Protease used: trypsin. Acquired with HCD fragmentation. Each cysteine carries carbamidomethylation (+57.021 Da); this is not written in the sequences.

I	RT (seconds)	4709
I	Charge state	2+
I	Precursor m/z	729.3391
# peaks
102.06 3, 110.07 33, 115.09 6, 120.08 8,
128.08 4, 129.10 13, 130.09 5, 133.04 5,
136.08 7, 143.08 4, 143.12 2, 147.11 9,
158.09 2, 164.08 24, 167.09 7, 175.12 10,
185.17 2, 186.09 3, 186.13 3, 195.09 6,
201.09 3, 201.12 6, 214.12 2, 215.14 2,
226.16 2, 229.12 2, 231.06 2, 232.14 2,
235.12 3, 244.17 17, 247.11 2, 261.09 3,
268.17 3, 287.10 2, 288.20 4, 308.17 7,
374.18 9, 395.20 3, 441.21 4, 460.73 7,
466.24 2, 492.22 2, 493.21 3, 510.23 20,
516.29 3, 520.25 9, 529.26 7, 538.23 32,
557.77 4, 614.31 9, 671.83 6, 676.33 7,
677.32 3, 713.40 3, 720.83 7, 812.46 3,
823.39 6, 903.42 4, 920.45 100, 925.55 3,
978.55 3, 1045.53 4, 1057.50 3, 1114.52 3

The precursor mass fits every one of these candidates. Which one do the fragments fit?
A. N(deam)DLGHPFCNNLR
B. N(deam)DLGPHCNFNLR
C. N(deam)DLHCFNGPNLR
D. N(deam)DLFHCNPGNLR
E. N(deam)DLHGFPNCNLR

Option A, N(deam)DLGHPFCNNLR.

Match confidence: 0.99
Peak identities: 920.45 = y7 | 110.07 = imm. H | 538.23 = b5 | 510.23 = a5 | 175.12 = y1 | 614.31 = y10²⁺ | 120.08 = imm. F | 167.09 = internal GH-CO | 308.17 = internal LGH | 720.83 = parent-NH3²⁺ | 460.73 = y7²⁺ | 529.26 = y8²⁺ | 676.33 = y5 | 823.39 = y6 | 195.09 = internal GH | 201.12 = internal DL-CO | 671.83 = y11²⁺ | 133.04 = imm. C(cam) | 557.77 = y9²⁺ | 903.42 = y7-NH3 | 288.20 = y2 | 516.29 = y4 | 1114.52 = y9 | 235.12 = internal HP | 1057.50 = y8 | 231.06 = b2 | 229.12 = internal DL | 158.09 = y1-NH3